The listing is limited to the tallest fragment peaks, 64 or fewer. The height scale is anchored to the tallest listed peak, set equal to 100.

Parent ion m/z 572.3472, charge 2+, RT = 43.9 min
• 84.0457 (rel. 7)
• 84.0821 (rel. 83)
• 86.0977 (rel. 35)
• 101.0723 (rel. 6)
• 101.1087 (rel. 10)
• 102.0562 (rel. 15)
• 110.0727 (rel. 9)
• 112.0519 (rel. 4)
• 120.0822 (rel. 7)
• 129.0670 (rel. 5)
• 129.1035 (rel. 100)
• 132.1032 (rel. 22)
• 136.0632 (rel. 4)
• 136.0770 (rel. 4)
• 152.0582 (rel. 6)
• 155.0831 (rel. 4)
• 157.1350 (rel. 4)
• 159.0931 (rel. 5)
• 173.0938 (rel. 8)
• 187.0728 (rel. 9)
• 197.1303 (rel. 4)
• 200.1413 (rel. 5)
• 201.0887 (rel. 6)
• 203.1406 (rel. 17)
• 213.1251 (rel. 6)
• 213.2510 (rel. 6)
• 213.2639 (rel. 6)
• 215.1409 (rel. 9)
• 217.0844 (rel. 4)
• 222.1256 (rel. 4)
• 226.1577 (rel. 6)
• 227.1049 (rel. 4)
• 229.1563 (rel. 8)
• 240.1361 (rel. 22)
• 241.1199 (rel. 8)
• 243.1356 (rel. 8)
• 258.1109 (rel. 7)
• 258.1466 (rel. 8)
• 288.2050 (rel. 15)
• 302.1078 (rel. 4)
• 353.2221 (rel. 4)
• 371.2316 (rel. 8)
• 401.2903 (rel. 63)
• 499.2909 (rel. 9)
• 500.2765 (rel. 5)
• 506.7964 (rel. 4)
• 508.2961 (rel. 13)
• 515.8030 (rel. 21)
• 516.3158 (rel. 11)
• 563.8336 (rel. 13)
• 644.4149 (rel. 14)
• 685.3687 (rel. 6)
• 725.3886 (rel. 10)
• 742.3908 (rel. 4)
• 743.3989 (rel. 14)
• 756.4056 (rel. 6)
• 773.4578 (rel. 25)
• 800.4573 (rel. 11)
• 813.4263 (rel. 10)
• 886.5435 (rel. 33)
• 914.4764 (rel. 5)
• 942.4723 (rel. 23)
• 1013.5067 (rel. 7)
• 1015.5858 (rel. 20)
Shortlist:
* KEIEKDLRL - 99%
Modified residues: none | Chemical formula: C50H90N14O16 | Calculated monoisotopic mass: 1142.6659 Da | Error: +12.2 ppm | Matched intensity: 58% | Bonds covered: 8 of 8 | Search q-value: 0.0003 | Protein: WASH complex subunit 4 (WASHC4, Q2M389) | Residues: 678-686 | Organism: Homo sapiens | Measured neutral mass: 1142.680 Da | Residues the ladder does not order: none
Peaks accounted for:
- 132.10: y1
- 288.21: y2
- 401.29: y3
- 516.32: y4
- 644.41: y5
- 773.46: y6
- 886.54: y7
- 1015.59: y8
- 508.30: y8^2
- 258.15: b2
- 371.23: b3
- 500.28: b4
- 743.40: b6
- 506.80: b8^2
- 499.29: y4-NH3
- 240.14: b2-H2O
- 241.12: b2-NH3
- 353.22: b3-H2O
- 725.39: b6-H2O
- 101.11: a1
- 563.83: p-NH3^2
- 215.14: EI-CO internal
- 243.14: EI internal
- 84.05: E-H2O immonium
- 84.08: K-NH3 immonium
- 86.10: L/I immonium
- 102.06: E immonium

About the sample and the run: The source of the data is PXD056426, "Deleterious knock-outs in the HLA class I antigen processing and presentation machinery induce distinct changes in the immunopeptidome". Species of origin: Homo sapiens. Recorded for this sample: strain: HAP1; material: cultured cells; extract: HLA class I immunopeptides (W6/32 immunoprecipitation). The peptides under study were measured in the absence of a protease digestion step. Run on Q Exactive HF, fragmented with HCD.